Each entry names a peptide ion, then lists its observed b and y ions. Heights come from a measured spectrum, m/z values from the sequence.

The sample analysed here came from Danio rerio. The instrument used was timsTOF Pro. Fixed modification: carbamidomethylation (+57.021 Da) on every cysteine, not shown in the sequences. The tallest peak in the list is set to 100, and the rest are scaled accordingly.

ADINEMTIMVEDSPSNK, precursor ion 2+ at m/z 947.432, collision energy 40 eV
(261.156 30) <y2>
(300.155 27) <b3>
(348.188 17) <y3>
(414.198 38) <b4>
(445.241 27) <y4>
(532.273 19) <y5>
(543.241 59) <b5>
(647.299 37) <y6>
(674.281 21) <b6>
(775.329 27) <b7>
(776.342 100) <y7>
(875.411 7) <y8>
(888.413 18) <b8>
(1006.451 25) <y9>
(1019.454 14) <b9>
(1119.535 18) <y10>
(1220.583 14) <y11>
(1351.623 17) <y12>
(1362.592 14) <b12>
(1480.666 6) <y13>

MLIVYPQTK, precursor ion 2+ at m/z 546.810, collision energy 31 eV
(245.132 15) <b2>
(248.160 4) <y2>
(358.216 11) <b3>
(376.219 7) <y3>
(457.284 1) <b4>
(473.272 100) <y4>
(620.348 1) <b5>
(636.335 35) <y5>
(717.400 5) <b6>
(735.404 17) <y6>
(848.488 15) <y7>
(961.572 3) <y8>

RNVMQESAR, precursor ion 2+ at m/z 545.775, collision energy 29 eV
(271.151 16) <b2>
(333.188 100) <y3>
(370.220 21) <b3>
(462.231 27) <y4>
(501.260 27) <b4>
(590.289 27) <y5>
(629.319 15) <b5>
(721.330 6) <y6>
(758.361 15) <b6>
(820.398 15) <y7>
(845.393 6) <b7>
(916.431 30) <b8>
(934.441 8) <y8>

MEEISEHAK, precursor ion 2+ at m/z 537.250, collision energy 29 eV
(261.090 44) <b2>
(355.209 100) <y3>
(390.133 49) <b3>
(484.251 21) <y4>
(503.217 26) <b4>
(571.283 58) <y5>
(684.367 52) <y6>
(813.410 40) <y7>
(856.351 30) <b7>
(942.453 42) <y8>

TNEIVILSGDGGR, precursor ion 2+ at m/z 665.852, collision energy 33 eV
(216.098 16) <b2>
(289.162 26) <y3>
(345.140 88) <b3>
(404.189 11) <y4>
(458.225 35) <b4>
(461.210 36) <y5>
(548.242 100) <y6>
(557.293 17) <b5>
(661.326 19) <y7>
(670.377 23) <b6>
(774.410 40) <y8>
(783.461 3) <b7>
(870.493 3) <b8>
(873.479 38) <y9>
(986.563 9) <y10>
(1115.605 7) <y11>

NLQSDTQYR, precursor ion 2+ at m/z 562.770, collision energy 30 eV
(356.193 43) <b3>
(443.225 65) <b4>
(466.241 31) <y3>
(567.289 65) <y4>
(659.299 73) <b6>
(682.315 81) <y5>
(769.348 100) <y6>
(897.406 39) <y7>
(1010.490 15) <y8>

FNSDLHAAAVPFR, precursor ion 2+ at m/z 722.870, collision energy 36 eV
(262.119 23) <b2>
(322.187 57) <y2>
(349.151 51) <b3>
(419.240 9) <y3>
(464.178 58) <b4>
(518.309 14) <y4>
(577.262 47) <b5>
(589.346 100) <y5>
(660.383 73) <y6>
(714.321 10) <b6>
(731.420 88) <y7>
(785.358 50) <b7>
(856.395 53) <b8>
(868.479 10) <y8>
(927.432 9) <b9>
(981.563 39) <y9>
(1026.500 25) <b10>
(1096.590 10) <y10>
(1183.622 9) <y11>